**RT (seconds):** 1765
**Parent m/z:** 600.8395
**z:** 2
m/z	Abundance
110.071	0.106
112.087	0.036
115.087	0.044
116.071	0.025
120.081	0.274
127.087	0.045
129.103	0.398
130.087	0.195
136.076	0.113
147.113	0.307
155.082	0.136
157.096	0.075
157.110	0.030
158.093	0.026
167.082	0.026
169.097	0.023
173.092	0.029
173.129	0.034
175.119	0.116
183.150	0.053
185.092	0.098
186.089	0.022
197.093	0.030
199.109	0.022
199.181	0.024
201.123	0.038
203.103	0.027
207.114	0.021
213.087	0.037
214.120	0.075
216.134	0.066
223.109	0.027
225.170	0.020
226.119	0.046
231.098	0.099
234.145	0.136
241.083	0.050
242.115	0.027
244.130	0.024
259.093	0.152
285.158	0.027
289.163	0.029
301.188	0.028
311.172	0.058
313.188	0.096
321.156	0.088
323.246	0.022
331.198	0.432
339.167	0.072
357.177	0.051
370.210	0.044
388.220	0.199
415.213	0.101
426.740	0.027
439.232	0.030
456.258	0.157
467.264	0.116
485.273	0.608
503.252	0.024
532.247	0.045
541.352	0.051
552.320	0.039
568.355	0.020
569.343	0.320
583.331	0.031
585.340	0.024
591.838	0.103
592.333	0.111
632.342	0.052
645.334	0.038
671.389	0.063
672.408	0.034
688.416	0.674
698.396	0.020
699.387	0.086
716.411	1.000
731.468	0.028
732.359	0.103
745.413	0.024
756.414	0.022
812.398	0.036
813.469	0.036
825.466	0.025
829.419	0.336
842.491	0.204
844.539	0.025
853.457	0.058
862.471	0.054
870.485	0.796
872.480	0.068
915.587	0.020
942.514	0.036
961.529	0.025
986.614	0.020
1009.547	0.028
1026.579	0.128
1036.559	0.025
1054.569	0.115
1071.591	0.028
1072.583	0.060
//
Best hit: RIGELFPGPSK - 0.99
Mods: none
Molecular formula: C55H89N15O15
Precursor error: -1.5 ppm
Bond coverage: 7 of 10
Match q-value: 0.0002
Order not fixed by the main ion series: R1-E4
What each peak is: y1 +K (147.113); y2 +S (234.145); y3 +P (331.198); y4 +G (388.220); y5 +P (485.273); y6 +F (632.342); b4 (456.258); b5 +L (569.343); b6 +F (716.411); b7 +P (813.469); b8 +G (870.485); b10 +PS (1054.569); y1-H2O (129.103); y1-NH3 (130.087); y2-H2O (216.134); y3-H2O (313.188); y4-H2O (370.210); y5-H2O (467.264); b4-NH3 (439.232); b5-NH3 (552.320); b6-H2O (698.396); b6-NH3 (699.387); b8-NH3 (853.457); b8-H2O++ (426.740); b10-H2O (1036.559); a6 (688.416); a8 (842.491); a10 (1026.579); precursor-H2O++ (591.838); precursor-NH3++ (592.333); PG-CO internal (127.087); PG internal (155.082); PS-CO internal (157.096); PS-H2O internal (167.082); PS internal (185.092); GPS internal (242.115); PGPS internal (339.167); imm(R-NH3) (112.087); imm(F) (120.081)

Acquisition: enzyme=trypsin. Note that fragmentation was by HCD.